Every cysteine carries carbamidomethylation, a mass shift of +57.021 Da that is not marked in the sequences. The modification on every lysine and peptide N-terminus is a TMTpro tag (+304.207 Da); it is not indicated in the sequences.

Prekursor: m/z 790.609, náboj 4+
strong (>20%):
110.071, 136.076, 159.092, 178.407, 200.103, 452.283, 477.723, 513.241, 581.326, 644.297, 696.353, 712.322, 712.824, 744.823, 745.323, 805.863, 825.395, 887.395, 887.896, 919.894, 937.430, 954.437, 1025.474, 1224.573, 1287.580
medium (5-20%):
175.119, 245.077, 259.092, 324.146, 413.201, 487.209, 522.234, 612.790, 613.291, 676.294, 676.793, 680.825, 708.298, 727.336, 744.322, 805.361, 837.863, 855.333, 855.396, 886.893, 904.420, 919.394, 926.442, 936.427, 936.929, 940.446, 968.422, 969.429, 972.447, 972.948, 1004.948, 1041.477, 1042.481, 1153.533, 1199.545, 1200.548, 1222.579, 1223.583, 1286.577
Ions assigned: 825.395 b4, 954.437 b5, 696.353 b3, 1025.474 b6, 581.326 b2, 110.071 imm. H, 452.283 b1, 644.297 y6-CH4SO, 200.103 internal AQ, 745.323 y13^2+ iso2, 1224.573 b8, 159.092 imm. W, 712.322 y18^3+, 744.823 y13^2+ iso1, 136.076 imm. Y, 1287.580 y12-CH4SO iso1, 708.298 y6, 1153.533 b7, 904.420 y8-CH4SO, 175.119 y1, 324.146 internal WH, 744.322 y13^2+, 245.077 internal ED, 1286.577 y12-CH4SO, 487.209 internal YWH, 1200.548 y11-CH4SO iso1, 1042.481 y9-CH4SO iso1, 855.333 y7, 1041.477 y9-CH4SO, 259.092 internal EE, 926.442 a5, 936.427 b5-H2O, 968.422 y8, 1199.545 y11-CH4SO, 522.234 y4
Proposed peptide: FEDEEAQAVYWHSSAHIM(ox)GEAM(ox)ER, almost certain
Theoretical neutral mass: 3158.4034 Da
Share of listed intensity explained: 61%
Bonds covered: 14 of 23
Source protein: Threonine--tRNA ligase 1, cytoplasmic (TARS1, P26639)
Species: Homo sapiens
Order taken from the database: V9-W11, H12-H16, G19-E20, A21-E23

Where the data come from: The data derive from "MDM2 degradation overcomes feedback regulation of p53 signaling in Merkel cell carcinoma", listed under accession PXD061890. Derived from Homo sapiens. The proteins underwent trypsin digestion. Instrument used: Orbitrap Fusion Lumos. Fragmentation used: HCD.